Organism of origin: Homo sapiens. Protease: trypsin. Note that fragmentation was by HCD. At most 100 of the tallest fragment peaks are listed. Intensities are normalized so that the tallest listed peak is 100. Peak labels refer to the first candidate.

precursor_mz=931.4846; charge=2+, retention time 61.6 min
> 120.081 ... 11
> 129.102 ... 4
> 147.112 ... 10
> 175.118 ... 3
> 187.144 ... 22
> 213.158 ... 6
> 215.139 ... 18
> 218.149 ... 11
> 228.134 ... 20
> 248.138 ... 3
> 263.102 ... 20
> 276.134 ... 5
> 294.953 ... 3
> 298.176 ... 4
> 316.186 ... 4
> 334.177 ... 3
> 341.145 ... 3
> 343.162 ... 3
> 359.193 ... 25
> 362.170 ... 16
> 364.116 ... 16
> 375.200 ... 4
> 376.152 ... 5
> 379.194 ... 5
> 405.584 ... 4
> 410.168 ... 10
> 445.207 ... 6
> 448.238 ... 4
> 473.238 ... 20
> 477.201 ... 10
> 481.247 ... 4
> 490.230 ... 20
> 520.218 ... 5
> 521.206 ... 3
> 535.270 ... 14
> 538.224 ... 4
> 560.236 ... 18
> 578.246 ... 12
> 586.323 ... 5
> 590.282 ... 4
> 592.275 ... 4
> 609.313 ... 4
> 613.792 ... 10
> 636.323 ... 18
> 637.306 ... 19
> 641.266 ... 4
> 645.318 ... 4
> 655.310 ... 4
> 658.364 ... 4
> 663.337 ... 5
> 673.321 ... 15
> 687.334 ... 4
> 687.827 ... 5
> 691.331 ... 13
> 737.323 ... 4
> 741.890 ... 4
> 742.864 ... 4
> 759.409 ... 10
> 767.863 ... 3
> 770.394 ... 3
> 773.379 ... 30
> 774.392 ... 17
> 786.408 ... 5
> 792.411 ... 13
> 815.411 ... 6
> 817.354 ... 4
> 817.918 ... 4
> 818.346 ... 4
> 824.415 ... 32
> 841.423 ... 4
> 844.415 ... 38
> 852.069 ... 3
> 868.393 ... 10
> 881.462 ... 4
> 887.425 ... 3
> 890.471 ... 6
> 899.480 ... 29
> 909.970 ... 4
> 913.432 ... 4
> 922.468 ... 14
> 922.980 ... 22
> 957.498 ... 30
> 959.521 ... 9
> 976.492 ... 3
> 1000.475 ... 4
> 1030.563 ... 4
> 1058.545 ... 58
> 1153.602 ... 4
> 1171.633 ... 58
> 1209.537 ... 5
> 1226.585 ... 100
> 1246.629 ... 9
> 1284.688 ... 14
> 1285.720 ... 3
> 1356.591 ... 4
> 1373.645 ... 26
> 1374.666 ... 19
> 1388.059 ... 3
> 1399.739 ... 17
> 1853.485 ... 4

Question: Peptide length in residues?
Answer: Its length is 17 residues.

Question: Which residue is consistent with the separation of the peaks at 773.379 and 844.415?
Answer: The residue mass of alanine (A) is 71.037, which matches the gap of 71.036.

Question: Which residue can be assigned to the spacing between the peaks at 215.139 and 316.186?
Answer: Difference 101.047, in line with threonine (T) (residue mass 101.048).

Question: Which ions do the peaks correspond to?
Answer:
147.112 → y1 +K
218.149 → y2 +A
448.238 → y4 +TE
535.270 → y5 +S
636.323 → y6 +T
773.379 → y7 +H
844.415 → y8 +A
957.498 → y9 +L
1058.545 → y10 +T
1171.633 → y11 +L
586.323 → y11^2
1399.739 → y13 +DI
824.415 → y15^2 +TM[+15.9949]
215.139 → b2 +TL
316.186 → b3 +T
578.246 → b5 +M[+15.9949]D
691.331 → b6 +I
129.102 → y1-H2O
792.411 → y15-CH4SO^2
815.411 → y15-H2O^2
298.176 → b3-H2O
445.207 → b4-H2O
560.236 → b5-H2O
673.321 → b6-H2O
786.408 → b7-H2O
187.144 → a2
663.337 → a6
899.480 → p-CH4SO^2
922.468 → p-H2O^2
364.116 → int. TM[+15.9949]D
376.152 → int. M[+15.9949]DI
477.201 → int. LTM[+15.9949]D

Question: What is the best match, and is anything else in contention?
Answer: TLTM[+15.9949]DILTLAHTSTEAK
How sure: confident
Other contenders: none

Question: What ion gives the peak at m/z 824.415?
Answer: Identity of m/z 824.415: y15^2 - the last 15 residues (TMDILTLAHTSTEAK), charge 2+.

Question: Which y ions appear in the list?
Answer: y1, y2, y4, y5, y6, y7, y8, y9, y10, y11, y13 and y15.

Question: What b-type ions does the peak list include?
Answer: b2, b3, b5 and b6.

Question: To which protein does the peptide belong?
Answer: Mucin-20 (MUC20, Q8N307), residues 154 to 170.